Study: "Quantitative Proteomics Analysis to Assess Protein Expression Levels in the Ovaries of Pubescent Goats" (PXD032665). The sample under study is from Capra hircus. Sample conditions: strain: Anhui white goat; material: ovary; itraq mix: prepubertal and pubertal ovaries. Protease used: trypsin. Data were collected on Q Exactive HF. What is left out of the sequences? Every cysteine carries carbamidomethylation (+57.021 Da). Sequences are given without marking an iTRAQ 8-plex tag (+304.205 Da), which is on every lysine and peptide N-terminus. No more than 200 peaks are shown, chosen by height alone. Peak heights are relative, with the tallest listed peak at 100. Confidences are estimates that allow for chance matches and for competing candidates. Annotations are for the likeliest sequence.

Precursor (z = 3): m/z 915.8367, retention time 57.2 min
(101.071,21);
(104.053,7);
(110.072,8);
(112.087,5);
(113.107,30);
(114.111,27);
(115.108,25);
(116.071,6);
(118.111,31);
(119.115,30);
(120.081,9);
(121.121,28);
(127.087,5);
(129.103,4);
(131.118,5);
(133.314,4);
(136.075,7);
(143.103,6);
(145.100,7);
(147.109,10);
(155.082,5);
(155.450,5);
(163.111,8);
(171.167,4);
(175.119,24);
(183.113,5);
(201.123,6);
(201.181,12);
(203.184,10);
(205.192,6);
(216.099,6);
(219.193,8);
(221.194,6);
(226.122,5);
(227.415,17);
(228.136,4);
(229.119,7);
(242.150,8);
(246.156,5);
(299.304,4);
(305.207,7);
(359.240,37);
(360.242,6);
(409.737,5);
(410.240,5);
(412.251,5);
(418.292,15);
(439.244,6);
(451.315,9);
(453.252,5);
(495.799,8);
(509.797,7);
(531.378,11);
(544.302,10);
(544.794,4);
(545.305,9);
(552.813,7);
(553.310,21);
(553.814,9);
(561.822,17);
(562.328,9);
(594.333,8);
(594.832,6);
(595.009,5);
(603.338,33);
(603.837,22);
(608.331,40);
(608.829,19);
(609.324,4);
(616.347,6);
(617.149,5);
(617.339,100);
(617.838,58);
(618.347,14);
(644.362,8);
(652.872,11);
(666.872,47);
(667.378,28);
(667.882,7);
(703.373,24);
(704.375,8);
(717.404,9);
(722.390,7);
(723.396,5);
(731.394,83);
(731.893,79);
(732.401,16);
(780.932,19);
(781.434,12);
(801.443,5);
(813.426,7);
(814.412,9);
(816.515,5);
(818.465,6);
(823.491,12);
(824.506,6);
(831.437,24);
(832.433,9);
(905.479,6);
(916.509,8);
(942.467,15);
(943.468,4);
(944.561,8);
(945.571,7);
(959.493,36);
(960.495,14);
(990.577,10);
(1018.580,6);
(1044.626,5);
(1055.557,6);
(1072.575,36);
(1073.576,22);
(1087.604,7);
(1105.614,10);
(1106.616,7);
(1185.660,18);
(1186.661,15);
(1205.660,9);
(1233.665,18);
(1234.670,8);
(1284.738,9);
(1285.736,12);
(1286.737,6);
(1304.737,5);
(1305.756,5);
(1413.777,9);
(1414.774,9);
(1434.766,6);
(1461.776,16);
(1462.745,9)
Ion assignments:
101.071  imm Q
112.087  imm R-NH3
113.107  tag reporter
114.111  tag reporter
115.108  tag reporter
118.111  tag reporter
119.115  tag reporter
121.121  tag reporter
175.119  y_1
183.113  int SL-H2O
201.123  int SL
216.099  int SQ
228.136  int QV
229.119  int VE
242.150  int LQ
246.156  y_2
359.240  y_3
360.242  y_3 M+1
409.737  b_4^2
410.240  b_4^2 M+1
453.252  b_5^2
509.797  b_6^2
544.302  b_7-H2O^2
544.794  b_7-NH3^2
553.310  b_7^2
553.814  b_7^2 M+1
608.331  b_8-H2O^2
608.829  b_8-H2O^2 M+1
616.347  y_6
617.339  b_8^2
617.838  b_8^2 M+1
666.872  b_9^2
667.378  b_9^2 M+1
667.882  b_9^2 M+2
703.373  y_7
704.375  y_7 M+1
722.390  b_10-H2O^2
731.394  b_10^2
731.893  b_10^2 M+1
732.401  b_10^2 M+2
780.932  b_11^2
781.434  b_11^2 M+1
801.443  b_4-NH3
813.426  y_8-H2O
814.412  y_8-NH3
818.465  b_4
831.437  y_8
832.433  y_8 M+1
942.467  y_9-NH3
943.468  y_9-NH3 M+1
959.493  y_9
960.495  y_9 M+1
1018.580  b_6
1055.557  y_10-NH3
1072.575  y_10
1073.576  y_10 M+1
1087.604  b_7-H2O
1105.614  b_7
1106.616  b_7 M+1
1185.660  y_11
1186.661  y_11 M+1
1233.665  b_8
1234.670  b_8 M+1
1284.738  y_12
1285.736  y_12 M+1
1286.737  y_12 M+2
1413.777  y_13
1414.774  y_13 M+1
1461.776  b_10
Peptide: ERVESLSQVEVILQQSAADIAR - 99%
Theoretical neutral mass: 2744.4975 Da | Mass error: -3.4 ppm | Share of listed intensity explained: 72% | Bond coverage: 16 of 21 | Order taken from the database: E1-E4, A17-D19